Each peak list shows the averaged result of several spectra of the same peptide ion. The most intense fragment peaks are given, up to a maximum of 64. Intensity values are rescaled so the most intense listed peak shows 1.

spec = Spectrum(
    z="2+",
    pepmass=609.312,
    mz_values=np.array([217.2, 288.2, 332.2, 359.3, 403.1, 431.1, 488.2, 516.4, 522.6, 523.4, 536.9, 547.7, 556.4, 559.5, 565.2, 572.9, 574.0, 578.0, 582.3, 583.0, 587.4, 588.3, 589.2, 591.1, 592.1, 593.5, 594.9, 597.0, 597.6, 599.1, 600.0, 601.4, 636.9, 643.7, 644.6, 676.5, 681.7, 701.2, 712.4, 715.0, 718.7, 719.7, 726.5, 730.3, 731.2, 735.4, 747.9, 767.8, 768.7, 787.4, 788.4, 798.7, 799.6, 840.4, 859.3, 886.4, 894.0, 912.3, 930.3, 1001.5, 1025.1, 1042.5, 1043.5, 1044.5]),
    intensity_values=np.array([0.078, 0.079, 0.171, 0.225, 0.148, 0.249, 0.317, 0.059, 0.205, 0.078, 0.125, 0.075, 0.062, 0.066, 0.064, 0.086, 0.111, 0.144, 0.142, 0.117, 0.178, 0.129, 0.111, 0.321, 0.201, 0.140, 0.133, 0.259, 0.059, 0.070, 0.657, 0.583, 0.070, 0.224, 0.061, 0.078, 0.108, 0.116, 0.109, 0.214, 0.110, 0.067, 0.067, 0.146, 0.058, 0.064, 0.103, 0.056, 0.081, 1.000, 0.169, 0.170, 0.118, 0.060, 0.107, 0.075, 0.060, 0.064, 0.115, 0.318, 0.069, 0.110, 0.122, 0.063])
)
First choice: SEDVWLEAIR (confidence 0.99)
Intensity explained: 48% | From protein: Pre-mRNA-splicing factor prp1 (prp1, Q12381) | Location: 311-320 | Residues the ladder does not order: S1-E2
Ions assigned: 288.2 y2 | 332.2 b3 | 359.3 y3 | 403.1 a4 | 431.1 b4 | 488.2 y4 | 600.0 precursor-H2O(2+) | 601.4 y5 | 730.3 b6 | 731.2 b6 isotope | 787.4 y6 | 788.4 y6 isotope | 859.3 b7 | 886.4 y7 | 912.3 b8-H2O | 930.3 b8 | 1001.5 y8 | 1043.5 b9 | 1044.5 b9 isotope

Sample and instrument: The sample under study is from Schizosaccharomyces pombe. Fragmentation type: CID. Fragment tolerance: 0.5 m/z.